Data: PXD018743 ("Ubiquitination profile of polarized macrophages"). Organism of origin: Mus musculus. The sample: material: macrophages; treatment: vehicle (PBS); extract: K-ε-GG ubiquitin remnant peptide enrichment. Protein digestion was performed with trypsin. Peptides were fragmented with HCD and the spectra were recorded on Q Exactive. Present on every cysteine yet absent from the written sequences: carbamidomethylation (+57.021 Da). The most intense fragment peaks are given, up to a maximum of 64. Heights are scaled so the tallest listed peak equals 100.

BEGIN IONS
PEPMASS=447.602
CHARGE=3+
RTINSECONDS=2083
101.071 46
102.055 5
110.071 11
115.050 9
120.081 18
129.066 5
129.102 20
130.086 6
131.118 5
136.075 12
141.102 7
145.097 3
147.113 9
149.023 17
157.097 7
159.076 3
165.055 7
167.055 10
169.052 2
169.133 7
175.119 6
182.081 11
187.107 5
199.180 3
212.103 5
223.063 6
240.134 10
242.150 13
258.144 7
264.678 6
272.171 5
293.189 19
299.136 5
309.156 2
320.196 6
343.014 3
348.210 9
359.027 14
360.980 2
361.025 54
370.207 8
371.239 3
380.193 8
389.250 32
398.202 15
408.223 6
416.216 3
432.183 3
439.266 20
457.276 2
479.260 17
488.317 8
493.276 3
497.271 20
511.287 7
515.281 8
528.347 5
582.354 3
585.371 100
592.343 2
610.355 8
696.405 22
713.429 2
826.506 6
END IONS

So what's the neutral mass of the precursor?
Neutral mass: 1339.784 Da; formula: (m/z − 1.00728) × 3.

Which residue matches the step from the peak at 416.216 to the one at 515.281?
The gap is 99.065, which matches valine (V), residue mass 99.068.

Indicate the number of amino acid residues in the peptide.
Length: 12 residues.

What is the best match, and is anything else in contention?
VGTASVLQPVK(gg)K
Chance of being right: 99%

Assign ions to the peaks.
- 147.113: y1 +K
- 389.250: y2 +K(gg)
- 488.317: y3 +V
- 585.371: y4 +P
- 293.189: y4²⁺
- 713.429: y5 +Q
- 826.506: y6 +L
- 157.097: b2 +VG
- 258.144: b3 +T
- 416.216: b5 +AS
- 515.281: b6 +V
- 130.086: y1-NH3
- 371.239: y2-H2O
- 696.405: y5-NH3
- 240.134: b3-H2O
- 398.202: b5-H2O
- 497.271: b6-H2O
- 610.355: b7-H2O
- 129.102: a2
- 159.076: int. GT
- 187.107: int. SV
- 242.150: int. LQ
- 439.266: int. PVK(gg)
- 101.071: Q immonium

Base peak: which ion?
m/z 585.371 = y4; the last 4 residues (PVKK), charge 1+.

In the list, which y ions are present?
y1, y2, y3, y4, y5 and y6.

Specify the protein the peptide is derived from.
Transcriptional regulator QRICH1 (Qrich1, Q3UA37), residues 237 to 248.